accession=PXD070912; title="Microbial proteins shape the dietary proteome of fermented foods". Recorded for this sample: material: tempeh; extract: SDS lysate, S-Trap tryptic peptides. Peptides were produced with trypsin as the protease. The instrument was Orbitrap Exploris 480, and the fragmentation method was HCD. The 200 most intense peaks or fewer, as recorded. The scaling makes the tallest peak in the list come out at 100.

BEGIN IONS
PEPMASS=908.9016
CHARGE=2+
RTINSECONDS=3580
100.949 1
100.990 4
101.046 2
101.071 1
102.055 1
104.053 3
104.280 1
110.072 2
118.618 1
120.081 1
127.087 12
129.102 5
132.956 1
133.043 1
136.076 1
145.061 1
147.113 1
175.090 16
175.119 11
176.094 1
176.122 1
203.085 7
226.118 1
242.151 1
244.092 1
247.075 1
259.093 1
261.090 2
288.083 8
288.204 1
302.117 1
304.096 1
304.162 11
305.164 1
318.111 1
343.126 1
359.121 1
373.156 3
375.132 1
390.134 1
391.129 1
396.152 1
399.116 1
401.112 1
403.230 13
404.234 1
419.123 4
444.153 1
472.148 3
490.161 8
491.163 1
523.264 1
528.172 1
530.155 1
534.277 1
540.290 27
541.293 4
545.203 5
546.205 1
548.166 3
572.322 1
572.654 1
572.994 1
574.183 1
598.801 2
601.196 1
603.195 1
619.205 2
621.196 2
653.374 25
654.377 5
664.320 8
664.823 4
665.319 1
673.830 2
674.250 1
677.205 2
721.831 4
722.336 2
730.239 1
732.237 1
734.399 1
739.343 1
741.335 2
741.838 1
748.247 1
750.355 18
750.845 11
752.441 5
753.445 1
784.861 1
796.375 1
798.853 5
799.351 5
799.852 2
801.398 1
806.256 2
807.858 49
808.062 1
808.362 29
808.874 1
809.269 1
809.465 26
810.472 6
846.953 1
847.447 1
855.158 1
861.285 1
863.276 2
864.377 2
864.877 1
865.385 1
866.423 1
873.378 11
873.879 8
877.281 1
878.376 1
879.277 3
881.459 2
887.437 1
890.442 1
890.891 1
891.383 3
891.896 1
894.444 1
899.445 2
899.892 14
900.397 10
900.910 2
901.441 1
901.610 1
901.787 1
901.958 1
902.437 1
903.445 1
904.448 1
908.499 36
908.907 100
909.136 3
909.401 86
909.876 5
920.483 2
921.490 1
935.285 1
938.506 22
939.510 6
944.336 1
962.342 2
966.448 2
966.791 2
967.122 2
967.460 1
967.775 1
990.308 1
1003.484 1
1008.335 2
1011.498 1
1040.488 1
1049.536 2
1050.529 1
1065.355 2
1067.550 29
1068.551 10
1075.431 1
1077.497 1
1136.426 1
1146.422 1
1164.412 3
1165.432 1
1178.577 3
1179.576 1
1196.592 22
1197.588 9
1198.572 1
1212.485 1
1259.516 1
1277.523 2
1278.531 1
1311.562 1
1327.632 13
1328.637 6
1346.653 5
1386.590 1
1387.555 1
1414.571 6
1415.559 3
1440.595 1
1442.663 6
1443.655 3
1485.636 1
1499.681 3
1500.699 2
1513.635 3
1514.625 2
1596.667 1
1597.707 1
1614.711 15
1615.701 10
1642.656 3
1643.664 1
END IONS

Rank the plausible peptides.
AMDGDMEEEGVLHVER - 0.99

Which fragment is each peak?
175.119  y1
304.162  y2
403.230  y3
540.290  y4
653.374  y5
752.441  y6
809.465  y7
938.506  y8
1067.550  y9
534.277  y9^2
1196.592  y10
598.801  y10^2
1327.632  y11
664.320  y11^2
1442.663  y12
721.831  y12^2
1499.681  y13
1614.711  y14
807.858  y14^2
873.378  y15^2
203.085  b2
318.111  b3
375.132  b4
490.161  b5
621.196  b6
1008.335  b9
1065.355  b10
1164.412  b11
1414.571  b13
1513.635  b14
523.264  y4-NH3
1049.536  y9-H2O
1178.577  y10-H2O
741.335  y13-H2O^2
798.853  y14-H2O^2
864.377  y15-H2O^2
472.148  b5-H2O
603.195  b6-H2O
732.237  b7-H2O
175.090  a2
1136.426  a11
1485.636  a14
899.892  p-H2O^2
247.075  int MD
259.093  int EE
261.090  int ME
288.083  int DGD
304.096  int MDG
390.134  int MEE
419.123  int MDGD
102.055  immonium E
104.053  immonium M
110.072  immonium H
176.094  a2+i
176.122  y1+i
305.164  y2+i
404.234  y3+i
491.163  b5+i
541.293  y4+i
654.377  y5+i
664.823  y11^2+i
665.319  y11^2+2i
722.336  y12^2+i
741.838  y13-H2O^2+i
753.445  y6+i
799.351  y14-H2O^2+i
799.852  y14-H2O^2+2i
808.362  y14^2+i
810.472  y7+i
864.877  y15-H2O^2+i
865.385  y15-H2O^2+2i
873.879  y15^2+i
900.397  p-H2O^2+i
939.510  y8+i
1068.551  y9+i
1179.576  y10-H2O+i
1197.588  y10+i
1328.637  y11+i
1443.655  y12+i
1615.701  y14+i

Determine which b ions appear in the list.
b2, b3, b4, b5, b6, b9, b10, b11, b13 and b14.

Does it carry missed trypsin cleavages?
None were missed.

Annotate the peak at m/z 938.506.
That's y8 at m/z 938.506, in other words the last 8 residues (EGVLHVER), charge 1+.

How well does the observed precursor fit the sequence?
Calc. m/z 908.8957, error +6.5 ppm.